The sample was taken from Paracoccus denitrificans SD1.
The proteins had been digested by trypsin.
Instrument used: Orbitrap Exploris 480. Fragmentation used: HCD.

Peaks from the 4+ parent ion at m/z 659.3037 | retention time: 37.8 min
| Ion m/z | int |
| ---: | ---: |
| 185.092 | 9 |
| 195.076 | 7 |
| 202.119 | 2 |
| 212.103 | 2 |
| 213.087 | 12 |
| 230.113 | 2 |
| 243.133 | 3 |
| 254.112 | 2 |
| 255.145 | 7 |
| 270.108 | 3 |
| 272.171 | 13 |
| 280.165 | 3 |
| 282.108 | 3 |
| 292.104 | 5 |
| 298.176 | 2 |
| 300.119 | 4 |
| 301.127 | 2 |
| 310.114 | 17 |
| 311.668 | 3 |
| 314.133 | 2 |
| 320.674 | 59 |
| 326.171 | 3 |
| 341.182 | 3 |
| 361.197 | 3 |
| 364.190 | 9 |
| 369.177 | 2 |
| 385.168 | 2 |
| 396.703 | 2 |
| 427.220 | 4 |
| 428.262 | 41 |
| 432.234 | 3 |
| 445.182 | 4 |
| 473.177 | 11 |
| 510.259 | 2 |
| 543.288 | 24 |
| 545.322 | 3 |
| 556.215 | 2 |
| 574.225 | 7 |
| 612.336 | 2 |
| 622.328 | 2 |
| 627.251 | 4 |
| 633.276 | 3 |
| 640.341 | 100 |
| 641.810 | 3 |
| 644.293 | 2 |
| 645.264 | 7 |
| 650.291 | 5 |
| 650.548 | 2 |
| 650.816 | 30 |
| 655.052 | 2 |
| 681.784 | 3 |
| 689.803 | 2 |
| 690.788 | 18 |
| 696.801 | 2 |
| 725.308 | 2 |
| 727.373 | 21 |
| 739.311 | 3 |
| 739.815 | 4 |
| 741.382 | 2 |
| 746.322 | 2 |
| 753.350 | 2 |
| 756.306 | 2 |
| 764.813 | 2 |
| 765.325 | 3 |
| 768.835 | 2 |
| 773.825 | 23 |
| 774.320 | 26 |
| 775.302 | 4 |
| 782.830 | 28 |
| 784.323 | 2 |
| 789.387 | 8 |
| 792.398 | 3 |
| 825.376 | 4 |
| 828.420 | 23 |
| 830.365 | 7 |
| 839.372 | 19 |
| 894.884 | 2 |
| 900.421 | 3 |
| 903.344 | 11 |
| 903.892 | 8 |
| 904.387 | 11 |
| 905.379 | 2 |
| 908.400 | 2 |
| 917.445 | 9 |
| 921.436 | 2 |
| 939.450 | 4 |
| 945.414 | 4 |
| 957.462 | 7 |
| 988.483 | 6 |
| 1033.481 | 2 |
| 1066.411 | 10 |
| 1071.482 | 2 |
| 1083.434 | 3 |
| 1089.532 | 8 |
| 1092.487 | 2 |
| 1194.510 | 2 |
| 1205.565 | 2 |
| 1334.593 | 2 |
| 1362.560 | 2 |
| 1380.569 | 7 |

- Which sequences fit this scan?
  GDHYTAEEYKADPSLETSPDGVPR
Certainty: very high, 99%

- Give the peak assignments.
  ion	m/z
int(PS)	185.092
int(DP)	213.087
int(LE)	243.133
y2-NH3	255.145
int(PDG)	270.108
y2	272.171
int(PSL-H2O)	280.165
int(DPS-H2O)	282.108
b3-H2O	292.104
int(PSL)	298.176
int(DPS)	300.119
int(HY)	301.127
b3	310.114
y6-H2O²⁺	311.668
b6-H2O²⁺	314.133
y6²⁺	320.674
y7²⁺	364.190
int(PDGV)	369.177
int(PSLE)	427.220
y4	428.262
a4	445.182
b4	473.177
y5	543.288
b5-H2O	556.215
b5	574.225
y6-H2O	622.328
b6-H2O	627.251
b11²⁺	633.276
y6	640.341
b6	645.264
precursor-NH3⁴⁺	655.052
b12-H2O²⁺	681.784
b12²⁺	690.788
y7	727.373
b13²⁺	739.311
b13²⁺ iso1	739.815
b14-H2O²⁺	773.825
b14²⁺	782.830
y8	828.420
b15-H2O²⁺	830.365
b15²⁺	839.372
b16-H2O²⁺	894.884
b8	903.344
b16²⁺	903.892
b16²⁺ iso1	904.387
y9-H2O	939.450
b17-H2O²⁺	945.414
y9	957.462
b9	1066.411
b10	1194.510
b12-H2O	1362.560
b12	1380.569
Probable co-eluting peptide: QTTAQEDLAWR, charge 2, m/z 659.82; its peaks: b2 230.113, y2 361.197, y3 432.234, y4 545.322, b7 774.320, y6 789.387, y7 917.445, y8 988.483, y9 1089.532